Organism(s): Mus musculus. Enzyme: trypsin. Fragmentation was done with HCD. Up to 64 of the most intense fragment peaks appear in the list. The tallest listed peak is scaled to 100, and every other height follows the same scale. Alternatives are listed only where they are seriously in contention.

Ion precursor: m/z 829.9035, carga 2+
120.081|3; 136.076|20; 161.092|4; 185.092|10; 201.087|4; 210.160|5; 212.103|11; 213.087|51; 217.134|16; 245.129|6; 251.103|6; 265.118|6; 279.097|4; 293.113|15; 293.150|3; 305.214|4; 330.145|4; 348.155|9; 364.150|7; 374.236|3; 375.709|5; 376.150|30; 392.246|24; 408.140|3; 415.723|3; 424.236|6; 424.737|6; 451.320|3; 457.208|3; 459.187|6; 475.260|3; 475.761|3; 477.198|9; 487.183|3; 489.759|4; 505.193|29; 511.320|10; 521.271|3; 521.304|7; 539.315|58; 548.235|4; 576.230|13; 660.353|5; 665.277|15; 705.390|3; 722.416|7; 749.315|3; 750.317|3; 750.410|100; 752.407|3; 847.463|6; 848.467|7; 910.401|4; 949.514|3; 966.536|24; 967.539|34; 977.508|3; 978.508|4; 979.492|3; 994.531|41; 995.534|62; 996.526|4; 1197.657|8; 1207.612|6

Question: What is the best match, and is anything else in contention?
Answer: (tmtpro)-SFPNPFPDYEAA 0.99

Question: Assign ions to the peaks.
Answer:
mz,ion
161.092,y2 +AA
665.277,y6
392.246,b1 +(tmtpro)-S
539.315,b2 +F
750.410,b4 +PN
847.463,b5 +P
994.531,b6 +F
521.304,b2-H2O
977.508,b6-NH3
511.320,a2
722.416,a4
966.536,a6
364.150,int(YEA)
376.150,int(PDY)
408.140,int(DYE)
457.208,int(PFPD)
505.193,int(PDYE)
576.230,int(PDYEA)
749.315,int(PFPDYE)
120.081,F immonium
136.076,Y immonium
305.214,cleaved tag